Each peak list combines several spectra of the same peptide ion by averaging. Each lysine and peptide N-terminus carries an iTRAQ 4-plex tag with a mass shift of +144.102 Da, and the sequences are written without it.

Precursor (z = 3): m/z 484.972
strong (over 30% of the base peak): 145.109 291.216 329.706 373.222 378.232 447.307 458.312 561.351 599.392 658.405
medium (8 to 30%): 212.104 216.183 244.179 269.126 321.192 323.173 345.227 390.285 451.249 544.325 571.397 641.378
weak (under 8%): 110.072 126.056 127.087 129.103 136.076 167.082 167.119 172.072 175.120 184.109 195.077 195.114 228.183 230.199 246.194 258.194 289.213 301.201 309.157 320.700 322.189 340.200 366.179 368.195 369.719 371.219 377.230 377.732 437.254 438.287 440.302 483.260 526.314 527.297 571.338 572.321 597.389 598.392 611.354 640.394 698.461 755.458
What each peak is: y(1) +K at 291.216; y(2) +V at 390.285; y(3) +G at 447.307; y(4) +N at 561.351; y(5) +P at 658.405; y(5)^2 at 329.706; y(6) +P at 755.458; y(6)^2 at 378.232; b(1) +V at 244.179; b(2) +E at 373.222; b(4) +LL at 599.392; b(5) +V at 698.461; y(4)-NH3 at 544.325; y(5)-NH3 at 641.378; y(5)-NH3^2 at 321.192; y(6)-NH3^2 at 369.719; a(1) at 216.183; a(2) at 345.227; a(3) at 458.312; a(4) at 571.397; int PP-CO at 167.119; int NG at 172.072; int PN-CO at 184.109; int PP at 195.114; int PN at 212.104; int PNG at 269.126; int PPN at 309.157; int PPNG at 366.179; int PNGV at 368.195; whole tag at 145.109
Leading candidate: VELLVPPNGVK
Assignment confidence: 99%
Modifications: only the fixed ones
Molecular formula: C62[13C]6H117N15[15N]2O17
Monoisotopic mass: 1451.8955 Da
Cleavages seen: 9 of 10

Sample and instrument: In terms of species, the sample is from Plasmodium falciparum. Fragmentation type: HCD.